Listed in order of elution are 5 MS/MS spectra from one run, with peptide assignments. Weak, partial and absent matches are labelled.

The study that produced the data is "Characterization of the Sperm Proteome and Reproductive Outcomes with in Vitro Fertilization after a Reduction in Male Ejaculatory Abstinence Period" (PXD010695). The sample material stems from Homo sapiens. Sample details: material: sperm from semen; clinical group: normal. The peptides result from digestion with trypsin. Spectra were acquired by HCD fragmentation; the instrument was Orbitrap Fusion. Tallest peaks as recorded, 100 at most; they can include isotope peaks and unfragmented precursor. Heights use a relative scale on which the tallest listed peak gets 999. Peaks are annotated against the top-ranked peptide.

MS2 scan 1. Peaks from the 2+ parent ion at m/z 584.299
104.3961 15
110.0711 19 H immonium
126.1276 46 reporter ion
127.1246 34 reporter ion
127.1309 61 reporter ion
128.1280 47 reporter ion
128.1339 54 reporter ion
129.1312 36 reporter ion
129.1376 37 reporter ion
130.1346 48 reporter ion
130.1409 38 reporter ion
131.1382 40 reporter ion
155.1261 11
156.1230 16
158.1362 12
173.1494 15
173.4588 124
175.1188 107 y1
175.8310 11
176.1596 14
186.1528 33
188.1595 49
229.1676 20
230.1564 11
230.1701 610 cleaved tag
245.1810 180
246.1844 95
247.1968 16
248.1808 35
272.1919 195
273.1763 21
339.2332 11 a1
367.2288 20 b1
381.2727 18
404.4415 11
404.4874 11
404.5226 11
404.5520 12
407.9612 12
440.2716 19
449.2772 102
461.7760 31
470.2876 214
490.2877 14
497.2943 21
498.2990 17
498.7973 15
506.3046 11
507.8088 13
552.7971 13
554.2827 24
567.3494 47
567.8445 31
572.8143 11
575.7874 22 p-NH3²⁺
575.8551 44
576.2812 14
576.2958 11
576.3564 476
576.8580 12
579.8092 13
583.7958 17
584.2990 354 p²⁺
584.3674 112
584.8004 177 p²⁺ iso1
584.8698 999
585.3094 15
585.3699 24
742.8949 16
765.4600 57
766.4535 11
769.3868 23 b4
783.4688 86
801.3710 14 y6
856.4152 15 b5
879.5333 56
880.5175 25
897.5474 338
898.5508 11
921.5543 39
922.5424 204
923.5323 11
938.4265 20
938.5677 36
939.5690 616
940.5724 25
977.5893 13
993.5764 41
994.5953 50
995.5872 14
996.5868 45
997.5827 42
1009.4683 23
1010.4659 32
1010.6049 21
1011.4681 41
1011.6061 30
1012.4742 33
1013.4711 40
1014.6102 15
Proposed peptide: [TMT6plex]-HLC[Carbamidomethyl]ESHR
Assignment confidence: 60%

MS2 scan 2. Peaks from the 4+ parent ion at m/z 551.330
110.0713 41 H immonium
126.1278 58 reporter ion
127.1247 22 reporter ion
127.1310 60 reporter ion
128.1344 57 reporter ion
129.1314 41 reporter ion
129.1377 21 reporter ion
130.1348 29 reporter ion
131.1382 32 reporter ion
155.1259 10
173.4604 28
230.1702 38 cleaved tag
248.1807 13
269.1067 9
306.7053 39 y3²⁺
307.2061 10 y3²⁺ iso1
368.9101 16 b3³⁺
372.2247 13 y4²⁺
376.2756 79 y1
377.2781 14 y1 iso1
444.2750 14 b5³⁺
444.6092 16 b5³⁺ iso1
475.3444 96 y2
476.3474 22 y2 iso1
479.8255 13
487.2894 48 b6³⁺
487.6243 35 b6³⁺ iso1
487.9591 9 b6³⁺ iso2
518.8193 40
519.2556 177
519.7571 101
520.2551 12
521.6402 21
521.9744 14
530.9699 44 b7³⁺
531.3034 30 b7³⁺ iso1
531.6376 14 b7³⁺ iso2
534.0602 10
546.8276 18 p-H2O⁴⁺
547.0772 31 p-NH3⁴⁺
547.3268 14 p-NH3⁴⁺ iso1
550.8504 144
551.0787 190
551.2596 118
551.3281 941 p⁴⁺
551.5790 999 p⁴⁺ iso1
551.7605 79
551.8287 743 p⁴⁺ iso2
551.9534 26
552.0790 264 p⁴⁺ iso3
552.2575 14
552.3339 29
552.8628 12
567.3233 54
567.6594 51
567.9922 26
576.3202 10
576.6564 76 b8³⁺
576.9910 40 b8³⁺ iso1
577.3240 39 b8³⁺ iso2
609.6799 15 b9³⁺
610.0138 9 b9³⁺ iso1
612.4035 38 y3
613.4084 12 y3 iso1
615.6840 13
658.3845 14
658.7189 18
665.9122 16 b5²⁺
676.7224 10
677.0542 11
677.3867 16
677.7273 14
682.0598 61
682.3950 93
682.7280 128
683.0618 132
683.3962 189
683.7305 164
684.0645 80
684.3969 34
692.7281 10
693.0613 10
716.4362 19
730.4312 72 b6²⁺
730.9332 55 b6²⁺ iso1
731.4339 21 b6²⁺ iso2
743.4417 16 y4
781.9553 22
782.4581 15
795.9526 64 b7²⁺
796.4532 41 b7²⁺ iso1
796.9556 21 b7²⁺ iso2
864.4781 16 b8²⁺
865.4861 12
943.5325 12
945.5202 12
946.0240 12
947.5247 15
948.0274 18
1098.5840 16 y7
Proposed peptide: [TMT6plex]-K[TMT6plex]C[Carbamidomethyl]K[TMT6plex]PEEMHVK[TMT6plex]
Assignment confidence: 99%
Chemical formula: C86[13C]16H172N20[15N]4O24S2; Theoretical neutral mass: 2201.2836 Da; Explained intensity: 66%; Backbone bonds with an ion: 6 of 9; Species: Homo sapiens

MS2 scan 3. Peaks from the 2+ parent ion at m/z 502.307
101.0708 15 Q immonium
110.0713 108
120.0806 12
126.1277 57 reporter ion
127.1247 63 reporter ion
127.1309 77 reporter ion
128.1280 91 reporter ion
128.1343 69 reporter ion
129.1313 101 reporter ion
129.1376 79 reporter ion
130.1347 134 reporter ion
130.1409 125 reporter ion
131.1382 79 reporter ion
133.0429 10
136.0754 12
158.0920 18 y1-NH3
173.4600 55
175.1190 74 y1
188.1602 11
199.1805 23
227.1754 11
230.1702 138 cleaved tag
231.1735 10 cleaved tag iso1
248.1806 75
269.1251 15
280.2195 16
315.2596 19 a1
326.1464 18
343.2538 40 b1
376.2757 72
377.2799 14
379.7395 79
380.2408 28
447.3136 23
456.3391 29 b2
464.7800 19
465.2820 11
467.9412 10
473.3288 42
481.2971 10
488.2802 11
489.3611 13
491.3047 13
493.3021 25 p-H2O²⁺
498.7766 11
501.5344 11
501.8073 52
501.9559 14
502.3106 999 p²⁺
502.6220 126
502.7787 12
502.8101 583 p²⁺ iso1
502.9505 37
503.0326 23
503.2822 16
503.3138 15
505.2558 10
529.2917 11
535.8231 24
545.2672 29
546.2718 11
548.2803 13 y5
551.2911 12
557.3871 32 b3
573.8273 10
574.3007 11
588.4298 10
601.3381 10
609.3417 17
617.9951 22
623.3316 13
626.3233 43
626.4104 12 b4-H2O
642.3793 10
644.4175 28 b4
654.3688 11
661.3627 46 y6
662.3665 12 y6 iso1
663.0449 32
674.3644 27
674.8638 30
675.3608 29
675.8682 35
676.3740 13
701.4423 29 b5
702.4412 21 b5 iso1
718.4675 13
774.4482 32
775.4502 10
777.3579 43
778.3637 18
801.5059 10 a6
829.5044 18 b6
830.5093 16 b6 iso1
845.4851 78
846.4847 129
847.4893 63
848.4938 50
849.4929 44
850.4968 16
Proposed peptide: [TMT6plex]-LLTSGQR
Assignment confidence: 85%
Chemical formula: C40[13C]4H79N12[15N]O13; Theoretical neutral mass: 1002.6025 Da; Explained intensity: 61%; Backbone bonds with an ion: 6 of 6; Species: Homo sapiens

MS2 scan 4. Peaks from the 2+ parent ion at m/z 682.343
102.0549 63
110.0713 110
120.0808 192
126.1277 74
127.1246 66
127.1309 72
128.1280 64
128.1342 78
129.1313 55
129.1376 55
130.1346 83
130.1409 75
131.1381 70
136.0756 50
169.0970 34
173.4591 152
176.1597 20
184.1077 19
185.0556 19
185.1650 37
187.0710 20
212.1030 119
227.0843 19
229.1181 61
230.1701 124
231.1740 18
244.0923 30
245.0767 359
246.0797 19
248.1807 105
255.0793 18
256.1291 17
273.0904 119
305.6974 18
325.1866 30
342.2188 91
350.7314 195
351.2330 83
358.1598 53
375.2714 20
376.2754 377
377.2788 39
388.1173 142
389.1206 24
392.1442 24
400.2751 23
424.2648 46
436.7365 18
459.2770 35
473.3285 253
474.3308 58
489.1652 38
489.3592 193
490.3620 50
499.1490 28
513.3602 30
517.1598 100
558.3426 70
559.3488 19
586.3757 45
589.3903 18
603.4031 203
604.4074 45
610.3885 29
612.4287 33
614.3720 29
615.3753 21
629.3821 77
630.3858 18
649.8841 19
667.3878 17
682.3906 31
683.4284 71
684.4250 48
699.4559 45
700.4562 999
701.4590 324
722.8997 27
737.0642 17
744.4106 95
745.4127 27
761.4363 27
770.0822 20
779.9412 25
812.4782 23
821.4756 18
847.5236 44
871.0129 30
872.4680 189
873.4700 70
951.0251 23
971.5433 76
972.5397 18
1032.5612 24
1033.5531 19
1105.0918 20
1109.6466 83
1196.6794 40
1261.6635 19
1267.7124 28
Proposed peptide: unassigned

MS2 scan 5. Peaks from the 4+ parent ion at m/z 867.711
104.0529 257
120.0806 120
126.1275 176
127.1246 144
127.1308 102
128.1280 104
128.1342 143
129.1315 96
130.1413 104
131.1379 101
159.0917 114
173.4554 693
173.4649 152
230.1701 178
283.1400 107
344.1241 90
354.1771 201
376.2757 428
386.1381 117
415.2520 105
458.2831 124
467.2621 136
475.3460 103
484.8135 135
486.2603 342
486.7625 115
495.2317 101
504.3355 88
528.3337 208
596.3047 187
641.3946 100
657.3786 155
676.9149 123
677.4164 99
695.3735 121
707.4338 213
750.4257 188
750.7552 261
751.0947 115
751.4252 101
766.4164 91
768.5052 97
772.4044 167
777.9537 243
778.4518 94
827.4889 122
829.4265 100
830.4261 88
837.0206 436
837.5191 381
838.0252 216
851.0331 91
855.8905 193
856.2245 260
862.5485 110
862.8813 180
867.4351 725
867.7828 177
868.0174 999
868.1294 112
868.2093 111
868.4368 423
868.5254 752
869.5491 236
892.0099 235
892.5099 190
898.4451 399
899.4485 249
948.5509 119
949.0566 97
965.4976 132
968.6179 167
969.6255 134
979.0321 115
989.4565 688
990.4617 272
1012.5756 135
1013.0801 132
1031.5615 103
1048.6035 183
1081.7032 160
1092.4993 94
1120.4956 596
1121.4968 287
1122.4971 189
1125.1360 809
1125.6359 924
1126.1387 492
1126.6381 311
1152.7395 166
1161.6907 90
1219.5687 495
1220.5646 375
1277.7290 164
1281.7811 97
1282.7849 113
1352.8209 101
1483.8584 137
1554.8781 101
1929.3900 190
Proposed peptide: no confident match